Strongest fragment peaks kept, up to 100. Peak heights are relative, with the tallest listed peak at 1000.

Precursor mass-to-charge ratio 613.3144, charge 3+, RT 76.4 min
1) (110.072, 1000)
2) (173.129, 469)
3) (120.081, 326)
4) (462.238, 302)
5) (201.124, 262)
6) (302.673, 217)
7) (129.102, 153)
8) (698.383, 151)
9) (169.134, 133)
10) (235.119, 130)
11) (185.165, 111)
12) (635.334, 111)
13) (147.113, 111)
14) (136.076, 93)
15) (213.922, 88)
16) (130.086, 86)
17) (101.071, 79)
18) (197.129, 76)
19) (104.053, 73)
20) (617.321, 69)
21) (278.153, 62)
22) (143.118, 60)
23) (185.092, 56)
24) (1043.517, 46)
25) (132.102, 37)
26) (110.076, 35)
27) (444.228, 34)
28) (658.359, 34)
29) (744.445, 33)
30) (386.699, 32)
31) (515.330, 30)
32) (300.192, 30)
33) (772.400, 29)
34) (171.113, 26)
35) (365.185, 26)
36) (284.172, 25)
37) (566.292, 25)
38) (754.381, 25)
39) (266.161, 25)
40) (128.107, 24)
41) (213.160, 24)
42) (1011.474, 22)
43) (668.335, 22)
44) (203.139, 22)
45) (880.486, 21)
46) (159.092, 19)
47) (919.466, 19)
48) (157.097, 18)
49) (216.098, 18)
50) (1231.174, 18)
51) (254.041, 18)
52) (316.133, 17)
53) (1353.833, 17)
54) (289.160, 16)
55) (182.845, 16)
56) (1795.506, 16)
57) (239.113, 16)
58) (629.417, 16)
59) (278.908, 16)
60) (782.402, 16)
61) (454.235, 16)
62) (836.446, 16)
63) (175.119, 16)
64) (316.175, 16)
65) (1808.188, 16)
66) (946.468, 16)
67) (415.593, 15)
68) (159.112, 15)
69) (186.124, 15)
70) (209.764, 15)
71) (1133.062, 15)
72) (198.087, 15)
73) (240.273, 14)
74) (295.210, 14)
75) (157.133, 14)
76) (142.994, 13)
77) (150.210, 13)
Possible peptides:
1. HPVIGMHFFNPVPSMK - high, 99%
Formula: C86H128N22O19S2 | Error: +2.5 ppm | Explained intensity: 58% | Bonds covered: 9 of 15 | Measured neutral mass: 1836.921 Da | Residues whose order the peaks leave open: H1-P2, V3-M6, F9-N10, P11-V12
Assigned peaks: Imm-H at 110.07 | Imm-F at 120.08 | y4+ at 462.24 | y1-H2O+ at 129.10 | int(PV-CO) at 169.13 | b2+ at 235.12 | int(VI-CO) at 185.17 | b6+ at 635.33 | y1+ at 147.11 | y1-NH3+ at 130.09 | int(PV) at 197.13 | Imm-M at 104.05 | b6-H2O+ at 617.32 | y2+ at 278.15 | int(IG-CO) at 143.12 | int(PS) at 185.09 | y4-H2O+ at 444.23 | y6+ at 658.36 | b7++ at 386.70 | int(IG) at 171.11 | y3+ at 365.19 | b7-H2O+ at 754.38 | int(VI) at 213.16 | b8+ at 919.47 | int(PS-CO) at 157.10 | int(PSM) at 316.13 | b3-H2O+ at 316.18

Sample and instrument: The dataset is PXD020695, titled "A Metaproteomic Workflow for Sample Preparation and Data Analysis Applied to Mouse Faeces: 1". Methodological study of metaproteomics on mouse faeces, assessing sample preparation (with or without low speed centrifugation to remove debris) and data analysis strategies such as metagenome-derived versus single-organism databases and one- versus two-step searches. Metaproteome results are compared with metagenome taxonomy and function. The sample: organism: mouse gut metagenome; material: faeces. The protease here was trypsin. The fragmentation method was HCD, and the measurements were made on Q Exactive HF.